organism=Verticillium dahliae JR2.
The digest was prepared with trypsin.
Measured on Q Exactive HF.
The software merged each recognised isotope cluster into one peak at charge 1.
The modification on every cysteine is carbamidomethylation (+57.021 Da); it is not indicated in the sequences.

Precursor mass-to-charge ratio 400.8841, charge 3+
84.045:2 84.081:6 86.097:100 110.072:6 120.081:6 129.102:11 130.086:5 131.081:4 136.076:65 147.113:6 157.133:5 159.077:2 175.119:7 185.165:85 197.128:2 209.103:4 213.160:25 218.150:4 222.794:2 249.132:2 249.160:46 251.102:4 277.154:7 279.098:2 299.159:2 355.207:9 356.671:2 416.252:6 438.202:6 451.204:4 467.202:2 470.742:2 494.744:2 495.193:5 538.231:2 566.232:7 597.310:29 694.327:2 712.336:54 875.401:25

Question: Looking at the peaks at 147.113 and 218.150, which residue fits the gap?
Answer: The peaks are 71.037 apart, matching alanine (A) with residue mass 71.037.

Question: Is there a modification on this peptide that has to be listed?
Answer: Modifications to report: none.

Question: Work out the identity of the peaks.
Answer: y1 +K at 147.11, y2 +A at 218.15, y3 +H at 355.21, y6 +GGQ at 597.31, y6(2+) at 299.16, y7 +D at 712.34, y7(2+) at 356.67, y8 +Y at 875.40, y8(2+) at 438.20, y9(2+) +L at 494.74, b2 +LV at 213.16, y1-H2O at 129.10, y1-NH3 at 130.09, y7-H2O at 694.33, a2 at 185.17, int. HA at 209.10, int. LY-CO at 249.16, int. YD-CO at 251.10, int. LY at 277.15, int. YD at 279.10, imm Q-NH3 at 84.05, imm K-NH3 at 84.08, imm L/I at 86.10, imm H at 110.07, imm Y at 136.08

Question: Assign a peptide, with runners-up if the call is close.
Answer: {"LVLYDGGQHAK": 0.99}

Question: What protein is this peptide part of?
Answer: Formate dehydrogenase (BJF96_g1329, A0AA44WQ41), residues 6 to 16 (not unique: other genes encoding it, 1).

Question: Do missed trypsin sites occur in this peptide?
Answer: Count: 0.

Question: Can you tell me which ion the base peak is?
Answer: That peak, m/z 86.097, is imm L/I: the immonium ion of leucine or isoleucine.

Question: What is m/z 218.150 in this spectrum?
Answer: The annotation at m/z 218.150 is y2, which stands for the last 2 residues (AK), charge 1+.